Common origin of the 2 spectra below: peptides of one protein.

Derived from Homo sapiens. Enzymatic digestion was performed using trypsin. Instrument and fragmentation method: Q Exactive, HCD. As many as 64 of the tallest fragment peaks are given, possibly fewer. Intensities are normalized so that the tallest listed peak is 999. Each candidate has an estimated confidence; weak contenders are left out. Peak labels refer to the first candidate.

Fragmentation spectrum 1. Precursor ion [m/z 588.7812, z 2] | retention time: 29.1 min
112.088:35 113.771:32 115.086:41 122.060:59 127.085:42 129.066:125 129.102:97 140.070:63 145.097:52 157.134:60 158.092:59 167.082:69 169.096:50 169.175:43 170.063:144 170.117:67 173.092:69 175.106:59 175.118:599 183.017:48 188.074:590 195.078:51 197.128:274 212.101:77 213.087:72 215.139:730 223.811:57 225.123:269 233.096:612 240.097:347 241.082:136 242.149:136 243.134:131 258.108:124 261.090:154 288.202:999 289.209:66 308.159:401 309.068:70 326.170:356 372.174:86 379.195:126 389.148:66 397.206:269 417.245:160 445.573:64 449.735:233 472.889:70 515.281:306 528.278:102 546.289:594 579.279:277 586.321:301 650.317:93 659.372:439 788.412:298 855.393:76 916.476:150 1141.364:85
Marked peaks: y1 at 175.118 | y2 at 288.202 | y3 at 417.245 | y4 at 546.289 | y5 at 659.372 | y6 at 788.412 | y7 at 916.476 | b2 at 261.090 | b3 at 389.148 | y1-NH3 at 158.092 | y4-H2O at 528.278 | y7-H2O++ at 449.735 | a2 at 233.096 | int EIE at 372.174 | R-NH3 immonium at 112.088
Peptide: MEQEIEEIR - near certain

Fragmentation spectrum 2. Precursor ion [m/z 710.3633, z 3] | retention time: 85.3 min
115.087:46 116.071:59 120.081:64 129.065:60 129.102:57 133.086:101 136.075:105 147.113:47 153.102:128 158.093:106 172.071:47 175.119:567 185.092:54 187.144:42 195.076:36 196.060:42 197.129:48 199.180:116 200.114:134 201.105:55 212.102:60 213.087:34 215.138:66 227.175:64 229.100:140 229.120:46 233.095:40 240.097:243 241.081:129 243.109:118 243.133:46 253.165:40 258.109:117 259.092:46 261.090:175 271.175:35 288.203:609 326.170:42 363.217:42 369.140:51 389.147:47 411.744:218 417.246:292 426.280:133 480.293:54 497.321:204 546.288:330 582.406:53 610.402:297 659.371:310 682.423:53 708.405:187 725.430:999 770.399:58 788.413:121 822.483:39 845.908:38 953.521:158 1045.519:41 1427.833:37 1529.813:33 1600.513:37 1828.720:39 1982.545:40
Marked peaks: y1 at 175.119 | y2 at 288.203 | y3 at 417.246 | y4 at 546.288 | y5 at 659.371 | y6 at 788.413 | y8 at 1045.519 | b1 at 200.114 | b3 at 426.280 | b4 at 497.321 | b5 at 610.402 | b6 at 725.430 | b6++ at 363.217 | b7 at 822.483 | b7++ at 411.744 | b8 at 953.521 | y1-NH3 at 158.093 | y2-NH3 at 271.175 | y6-H2O at 770.399 | b4-NH3 at 480.293 | b6-NH3 at 708.405 | a5 at 582.406 | int DP-CO at 185.092 | int LL-CO at 199.180 | int PM-CO at 201.105 | int DP at 213.087 | int EI-CO at 215.138 | int LL at 227.175 | int PM at 229.100 | int LD at 229.120 | int ME-CO at 233.095 | int EQ-H2O at 240.097 | int EE-H2O at 241.081 | int EI at 243.133 | int EQ at 258.109 | int EE at 259.092 | int ME at 261.090 | int LDP at 326.170 | int MEQ at 389.147
Peptide: (+43.01)-RLLALDPMMEQEIEEIR - very likely

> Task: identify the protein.
Serine/threonine-protein kinase 4 (STK4, Q13043).

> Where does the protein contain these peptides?
RLLALDPMMEQEIEEIR (447-463), MEQEIEEIR (455-463).

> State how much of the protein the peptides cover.
17 of 487 residues (3%).